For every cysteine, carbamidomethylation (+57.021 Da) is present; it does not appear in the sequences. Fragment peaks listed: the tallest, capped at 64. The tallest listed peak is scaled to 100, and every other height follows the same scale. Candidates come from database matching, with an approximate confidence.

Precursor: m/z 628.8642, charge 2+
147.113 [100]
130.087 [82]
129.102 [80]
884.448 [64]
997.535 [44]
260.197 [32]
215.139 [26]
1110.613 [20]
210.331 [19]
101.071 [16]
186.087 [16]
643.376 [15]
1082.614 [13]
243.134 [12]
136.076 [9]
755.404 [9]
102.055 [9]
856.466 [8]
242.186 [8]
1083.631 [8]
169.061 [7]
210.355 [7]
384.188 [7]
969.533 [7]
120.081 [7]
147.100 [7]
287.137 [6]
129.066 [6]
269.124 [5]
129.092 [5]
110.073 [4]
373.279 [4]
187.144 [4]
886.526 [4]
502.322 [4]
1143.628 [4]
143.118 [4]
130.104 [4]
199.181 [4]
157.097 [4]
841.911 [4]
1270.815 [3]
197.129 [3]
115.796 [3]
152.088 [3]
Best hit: LEQLRDEILK (99%)
Mods: none
Calculated monoisotopic mass: 1255.7136 Da
Backbone bonds with an ion: 7 of 9
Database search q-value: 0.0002
Neutral mass: 1255.714 Da
Ion assignments: 147.11 y1 +K; 260.20 y2 +L; 373.28 y3 +I; 502.32 y4 +E; 886.53 y7 +LRD; 1143.63 y9 +EQ; 243.13 b2 +LE; 755.40 b6; 884.45 b7 +E; 997.54 b8 +I; 1110.61 b9 +L; 129.10 y1-H2O; 130.09 y1-NH3; 242.19 y2-H2O; 215.14 a2; 969.53 a8; 1082.61 a9; 101.07 imm. Q; 102.06 imm. E; 130.10 y1-H2O isotope

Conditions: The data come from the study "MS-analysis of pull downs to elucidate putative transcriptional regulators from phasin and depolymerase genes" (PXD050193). The sample originates from Cupriavidus necator H16. Experimental condition: strain: Re2058/pCB113 (derived from H16); material: promoter pull-down eluate from crude protein extract; medium: mineral salts medium with canola oil and urea; treatment: promoter DNA pull-down. The proteins had been digested by trypsin. Note that the instrument was Q Exactive HF. Multiply charged fragments may be listed at their singly charged m/z, since the data were charge-deconvoluted.